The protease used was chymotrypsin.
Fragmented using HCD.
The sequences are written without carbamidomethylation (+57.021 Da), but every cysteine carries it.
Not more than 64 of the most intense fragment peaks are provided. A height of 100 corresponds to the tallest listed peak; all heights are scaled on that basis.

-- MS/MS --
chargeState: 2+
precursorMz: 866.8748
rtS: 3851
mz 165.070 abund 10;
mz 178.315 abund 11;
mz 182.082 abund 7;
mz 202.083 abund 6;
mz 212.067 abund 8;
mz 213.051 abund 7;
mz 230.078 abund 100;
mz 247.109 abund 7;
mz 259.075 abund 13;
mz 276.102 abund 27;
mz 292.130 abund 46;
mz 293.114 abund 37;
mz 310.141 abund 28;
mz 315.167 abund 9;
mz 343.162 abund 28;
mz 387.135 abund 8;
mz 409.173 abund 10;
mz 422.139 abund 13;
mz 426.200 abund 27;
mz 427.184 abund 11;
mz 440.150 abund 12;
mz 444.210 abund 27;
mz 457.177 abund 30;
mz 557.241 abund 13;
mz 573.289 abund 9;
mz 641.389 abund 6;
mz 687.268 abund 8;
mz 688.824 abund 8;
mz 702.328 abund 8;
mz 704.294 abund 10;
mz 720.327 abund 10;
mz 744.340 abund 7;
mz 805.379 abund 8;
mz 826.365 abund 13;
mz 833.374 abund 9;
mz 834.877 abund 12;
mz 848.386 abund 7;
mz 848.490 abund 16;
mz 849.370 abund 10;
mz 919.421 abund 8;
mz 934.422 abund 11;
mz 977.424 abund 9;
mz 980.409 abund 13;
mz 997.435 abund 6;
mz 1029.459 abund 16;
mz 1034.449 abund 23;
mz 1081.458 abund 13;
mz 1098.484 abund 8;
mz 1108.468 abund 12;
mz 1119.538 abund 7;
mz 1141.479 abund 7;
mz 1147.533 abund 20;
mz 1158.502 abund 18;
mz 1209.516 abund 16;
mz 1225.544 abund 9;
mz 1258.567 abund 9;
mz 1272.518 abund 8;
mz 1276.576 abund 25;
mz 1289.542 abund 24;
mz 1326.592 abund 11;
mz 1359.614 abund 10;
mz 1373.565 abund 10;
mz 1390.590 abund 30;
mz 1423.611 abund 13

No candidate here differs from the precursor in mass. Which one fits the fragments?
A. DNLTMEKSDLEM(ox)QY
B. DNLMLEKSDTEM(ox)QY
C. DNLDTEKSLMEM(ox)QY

Candidate A: DNLTMEKSDLEM(ox)QY.

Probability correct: 99%
Labelled peaks: 182.08 is y_1, 202.08 is a_2, 212.07 is b_2-H2O, 213.05 is b_2-NH3, 230.08 is b_2, 276.10 is int M(ox)Q, 292.13 is y_2-H2O, 293.11 is y_2-NH3, 310.14 is y_2, 315.17 is a_3, 343.16 is b_3, 426.20 is b_4-H2O, 427.18 is b_4-NH3, 440.15 is y_3-NH3, 444.21 is b_4, 457.18 is y_3, 557.24 is b_5-H2O, 687.27 is b_6-NH3, 704.29 is b_6, 834.88 is precursor-CH4SO(2+), 919.42 is b_8, 1029.46 is y_8, 1034.45 is b_9, 1119.54 is a_10, 1141.48 is y_9-NH3, 1147.53 is b_10, 1158.50 is y_9, 1225.54 is y_10-CH4SO, 1258.57 is b_11-H2O, 1272.52 is y_10-NH3, 1276.58 is b_11, 1289.54 is y_10, 1326.59 is y_11-CH4SO, 1359.61 is b_12-CH4SO, 1373.57 is y_11-NH3, 1390.59 is y_11, 1423.61 is b_12